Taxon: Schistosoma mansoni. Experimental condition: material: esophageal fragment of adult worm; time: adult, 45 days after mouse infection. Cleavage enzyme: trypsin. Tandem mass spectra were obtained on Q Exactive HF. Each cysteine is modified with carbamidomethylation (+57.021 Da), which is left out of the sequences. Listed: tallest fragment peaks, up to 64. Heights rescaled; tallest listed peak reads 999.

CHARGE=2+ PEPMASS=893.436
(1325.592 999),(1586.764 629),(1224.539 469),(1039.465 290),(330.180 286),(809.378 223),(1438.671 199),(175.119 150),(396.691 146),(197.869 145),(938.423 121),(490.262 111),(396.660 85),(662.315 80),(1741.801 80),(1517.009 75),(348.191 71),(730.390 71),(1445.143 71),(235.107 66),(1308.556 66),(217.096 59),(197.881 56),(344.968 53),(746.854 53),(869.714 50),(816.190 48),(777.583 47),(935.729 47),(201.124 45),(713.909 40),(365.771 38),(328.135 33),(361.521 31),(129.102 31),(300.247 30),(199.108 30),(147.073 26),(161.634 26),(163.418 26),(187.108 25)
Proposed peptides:
* FSLLTGQTEFGDTVDR (almost certain, 99%)
Formula: C78H120N20O28 | Calculated mass: 1784.8581 Da | Bonds covered: 10 of 15
Peaks accounted for: y1 175.119 | y4 490.262 | y6 662.315 | y7 809.378 | y8 938.423 | y9 1039.465 | y11 1224.539 | y12 1325.592 | y13 1438.671 | b2 235.107 | b3 348.191 | y12-NH3 1308.556 | b2-H2O 217.096 | b3-H2O 330.180 | internal SL 201.124